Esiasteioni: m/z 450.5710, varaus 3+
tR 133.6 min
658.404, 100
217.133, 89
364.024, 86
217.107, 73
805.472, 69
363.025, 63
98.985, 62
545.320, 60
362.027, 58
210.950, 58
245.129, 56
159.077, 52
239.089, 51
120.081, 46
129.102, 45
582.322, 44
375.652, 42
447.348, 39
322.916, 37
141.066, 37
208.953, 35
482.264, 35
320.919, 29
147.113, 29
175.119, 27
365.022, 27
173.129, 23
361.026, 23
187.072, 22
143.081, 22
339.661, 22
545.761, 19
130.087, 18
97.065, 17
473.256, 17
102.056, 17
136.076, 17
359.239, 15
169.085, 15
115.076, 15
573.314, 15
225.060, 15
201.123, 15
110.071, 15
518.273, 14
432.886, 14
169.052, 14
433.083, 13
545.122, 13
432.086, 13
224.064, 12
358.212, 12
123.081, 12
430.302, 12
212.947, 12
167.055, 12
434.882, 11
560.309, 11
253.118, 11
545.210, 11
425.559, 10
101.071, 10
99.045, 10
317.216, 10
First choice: none found
Precursor neutral mass: 1348.691 Da

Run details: Sampled organism(s): Homo sapiens. Conditions of this sample: strain: HEK293T; material: cells (anti-FLAG immunoprecipitate); time: 48 h after transfection. Enzymatic digestion was performed using trypsin. Instrument = Q Exactive; fragmentation = HCD.